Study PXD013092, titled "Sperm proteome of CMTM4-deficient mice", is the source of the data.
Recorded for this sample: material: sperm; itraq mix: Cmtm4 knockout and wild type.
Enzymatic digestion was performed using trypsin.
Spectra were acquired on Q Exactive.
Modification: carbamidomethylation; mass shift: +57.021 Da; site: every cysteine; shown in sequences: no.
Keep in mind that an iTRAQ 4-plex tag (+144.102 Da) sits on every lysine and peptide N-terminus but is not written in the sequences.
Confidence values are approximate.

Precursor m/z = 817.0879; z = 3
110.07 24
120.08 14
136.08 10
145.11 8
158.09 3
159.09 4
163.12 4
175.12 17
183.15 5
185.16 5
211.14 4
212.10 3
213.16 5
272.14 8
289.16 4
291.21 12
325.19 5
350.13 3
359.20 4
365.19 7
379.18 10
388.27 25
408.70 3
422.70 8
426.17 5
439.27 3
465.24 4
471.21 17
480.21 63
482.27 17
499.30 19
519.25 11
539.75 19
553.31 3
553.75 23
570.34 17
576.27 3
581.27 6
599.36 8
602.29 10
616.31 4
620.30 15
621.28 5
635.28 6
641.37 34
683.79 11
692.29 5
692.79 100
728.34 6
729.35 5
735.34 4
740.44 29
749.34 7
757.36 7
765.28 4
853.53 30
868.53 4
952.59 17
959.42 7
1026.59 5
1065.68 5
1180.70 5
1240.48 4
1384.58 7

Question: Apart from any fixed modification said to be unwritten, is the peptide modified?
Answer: None.

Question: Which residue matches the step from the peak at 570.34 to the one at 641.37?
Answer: A gap of 71.03 fits alanine (A), residue mass 71.04.

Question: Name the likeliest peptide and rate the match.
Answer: TGSETHSDFYDIVLVAAPLNR 0.99

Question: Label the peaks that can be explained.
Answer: 692.79 is b11(2+); 480.21 is b8(2+); 641.37 is y6; 853.53 is y8; 740.44 is y7; 110.07 is immonium H; 553.75 is b9(2+); 499.30 is y4; 175.12 is y1; 952.59 is y9; 570.34 is y5; 471.21 is b8-H2O(2+); 482.27 is y4-NH3; 620.30 is b5; 120.08 is immonium F; 683.79 is b11-H2O(2+); 519.25 is b4; 136.08 is immonium Y; 379.18 is b6(2+); 602.29 is b5-H2O; 272.14 is y2-NH3; 422.70 is b7(2+); 145.11 is cleaved tag; 959.42 is b8; 1384.58 is b11; 757.36 is b6; 749.34 is b12(2+); 635.28 is b10(2+); 1065.68 is y10; 1180.70 is y11; 185.16 is int. IV-CO; 213.16 is int. IV; 183.15 is int. PL-CO; 426.17 is int. DFY; 325.19 is int. PLN; 211.14 is int. PL; 289.16 is y2; 553.31 is y5-NH3; 350.13 is int. SDF; 158.09 is y1-NH3